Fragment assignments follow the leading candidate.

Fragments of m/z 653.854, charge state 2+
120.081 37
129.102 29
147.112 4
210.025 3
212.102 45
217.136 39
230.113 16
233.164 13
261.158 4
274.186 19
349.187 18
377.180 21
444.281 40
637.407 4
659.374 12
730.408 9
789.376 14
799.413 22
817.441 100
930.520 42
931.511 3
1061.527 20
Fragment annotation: 147.112 is y1 +K, 444.281 is y4 +PSI, 659.374 is y6 +SQ, 730.408 is y7 +A, 817.441 is y8 +S, 930.520 is y9 +I, 230.113 is b3 +ASA, 377.180 is b4 +F, 129.102 is y1-H2O, 212.102 is b3-H2O, 349.187 is a4, 233.164 is internal-FI-CO, 261.158 is internal-FI, 120.081 is F immonium
Best match: ASAFISASQPSIK, 99%
Mods: none
Matched intensity: 76%
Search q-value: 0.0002
Protein's organism: Pseudomonas putida
Observed mass: 1305.693 Da

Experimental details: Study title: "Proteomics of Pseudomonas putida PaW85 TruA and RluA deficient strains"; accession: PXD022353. Source organism: Pseudomonas putida KT2440. The sample: strain: PaW85 (KT2440 isogenic); material: whole cells; genotype: wild type; medium: M9 glucose + casamino acids; time: mid-log phase. The digestion used trypsin. Instrument used: LTQ Orbitrap XL.